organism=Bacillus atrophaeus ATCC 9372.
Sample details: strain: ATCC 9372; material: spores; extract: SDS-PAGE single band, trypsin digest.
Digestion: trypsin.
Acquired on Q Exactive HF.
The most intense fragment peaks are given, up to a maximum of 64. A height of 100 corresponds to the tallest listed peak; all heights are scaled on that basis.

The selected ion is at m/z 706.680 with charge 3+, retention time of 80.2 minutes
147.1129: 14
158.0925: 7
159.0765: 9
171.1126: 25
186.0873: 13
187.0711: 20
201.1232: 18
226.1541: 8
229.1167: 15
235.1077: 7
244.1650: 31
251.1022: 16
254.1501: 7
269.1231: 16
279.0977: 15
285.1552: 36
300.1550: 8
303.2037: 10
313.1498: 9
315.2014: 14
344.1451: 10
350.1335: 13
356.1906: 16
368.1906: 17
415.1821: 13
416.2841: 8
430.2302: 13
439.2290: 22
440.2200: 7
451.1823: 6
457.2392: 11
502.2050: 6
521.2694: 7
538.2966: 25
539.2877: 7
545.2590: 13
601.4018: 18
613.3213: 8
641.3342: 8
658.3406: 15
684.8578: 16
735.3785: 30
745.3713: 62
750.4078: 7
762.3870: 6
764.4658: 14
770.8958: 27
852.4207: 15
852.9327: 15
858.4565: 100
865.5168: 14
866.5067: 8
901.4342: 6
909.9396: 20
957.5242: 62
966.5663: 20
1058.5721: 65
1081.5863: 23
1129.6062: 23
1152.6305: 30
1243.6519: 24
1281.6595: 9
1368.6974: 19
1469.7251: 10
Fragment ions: 147.1129 -> y1, 159.0765 -> a2, 187.0711 -> b2, 300.1550 -> b3, 303.2037 -> y3, 344.1451 -> int. DID, 350.1335 -> int. DYA, 415.1821 -> b4, 416.2841 -> y4, 451.1823 -> int. DYAT, 601.4018 -> y6, 641.3342 -> y12^2, 684.8578 -> y13^2, 735.3785 -> y14^2, 762.3870 -> y15-NH3^2, 764.4658 -> y7, 770.8958 -> y15^2, 852.4207 -> y16^2, 865.5168 -> y8, 901.4342 -> y17-NH3^2, 909.9396 -> y17^2, 966.5663 -> y9, 1081.5863 -> y10, 1152.6305 -> y11, 1281.6595 -> y12, 1368.6974 -> y13
Assignment: ADIDYATSEADTTYGKLGVK (confidence 99%)
Modifications: none | Chemical formula: C92H144N22O35 | Calculated mass: 2117.0164 Da | Bonds covered: 16 of 19 | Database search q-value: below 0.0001 | Organism: Bacillus atrophaeus | Precursor neutral mass: 2117.018 Da | Residues whose order the peaks leave open: A1-D2, G15-K16, G18-V19
Apparently also in the isolation window: AVNATVISLDDAPK [z=2] - 171.1126 -> b2, 244.1650 -> y2, 285.1552 -> b3, 315.2014 -> y3, 356.1906 -> b4, 430.2302 -> y4, 457.2392 -> b5, 545.2590 -> y5, 658.3406 -> y6, 745.3713 -> y7, 858.4565 -> y8, 957.5242 -> y9, 1058.5721 -> y10, 1129.6062 -> y11, 1243.6519 -> y12